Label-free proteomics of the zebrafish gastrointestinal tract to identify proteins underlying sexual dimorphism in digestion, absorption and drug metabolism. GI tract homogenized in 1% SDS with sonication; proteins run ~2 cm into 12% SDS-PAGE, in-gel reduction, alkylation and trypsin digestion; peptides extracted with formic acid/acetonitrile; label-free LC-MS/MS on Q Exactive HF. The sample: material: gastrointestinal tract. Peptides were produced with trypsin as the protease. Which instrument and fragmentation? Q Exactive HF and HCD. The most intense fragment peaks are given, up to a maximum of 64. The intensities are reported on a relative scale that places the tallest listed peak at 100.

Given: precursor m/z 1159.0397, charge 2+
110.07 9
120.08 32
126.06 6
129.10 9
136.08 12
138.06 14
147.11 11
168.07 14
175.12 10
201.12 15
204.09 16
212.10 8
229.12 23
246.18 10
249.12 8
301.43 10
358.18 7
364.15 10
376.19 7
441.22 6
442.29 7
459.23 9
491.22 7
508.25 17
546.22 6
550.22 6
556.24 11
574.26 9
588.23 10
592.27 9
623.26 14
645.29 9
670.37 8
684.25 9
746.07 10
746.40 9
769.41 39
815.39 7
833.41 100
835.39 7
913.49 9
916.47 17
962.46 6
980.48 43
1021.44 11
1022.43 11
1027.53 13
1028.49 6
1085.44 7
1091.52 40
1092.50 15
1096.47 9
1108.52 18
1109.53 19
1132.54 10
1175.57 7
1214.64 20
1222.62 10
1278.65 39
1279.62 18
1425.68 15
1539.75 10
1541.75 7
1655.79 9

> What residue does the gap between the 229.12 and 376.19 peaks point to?
A difference of 147.07 is observed; it matches phenylalanine (F), residue mass 147.07.

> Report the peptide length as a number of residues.
Length: 20 residues.

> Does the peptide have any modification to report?
Yes, it has oxidation on M17.

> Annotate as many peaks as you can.
y1+ +K (147.11); y2+ +V (246.18); y4+ +M(+15.99)D (508.25); y5+ +D (623.26); y7+ +PL (833.41); y8+ +F (980.48); y9+ +Q (1108.52); y11+ +GI (1278.65); y12+ +F (1425.68); y13+ +N (1539.75); b2+ +EV (229.12); b3+ +F (376.19); b5+ +TD (592.27); b10+ (1096.47); y1-H2O+ (129.10); y4-NH3+ (491.22); y7-CH4SO+ (769.41); y7-H2O+ (815.39); y8-CH4SO+ (916.47); y8-H2O+ (962.46); y9-NH3+ (1091.52); y11-CH4SO+ (1214.64); b3-H2O+ (358.18); b4-H2O+ (459.23); b5-H2O+ (574.26); b6-H2O+ (645.29); b9-H2O+ (1021.44); a2+ (201.12); internal-FT (249.12); internal-FTD (364.15); internal-PLDM(+15.99)D (588.23); Imm-F (120.08); b9-H2O+ iso1 (1022.43); y9+ iso1 (1109.53)

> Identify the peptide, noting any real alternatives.
EVFTDADNFGIQFPLDM(+15.99)DVK 0.99

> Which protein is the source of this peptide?
Phospholipid scramblase (plscr3b, Q6NY24), residues 264 to 283.

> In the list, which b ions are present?
b2, b3, b5 and b10.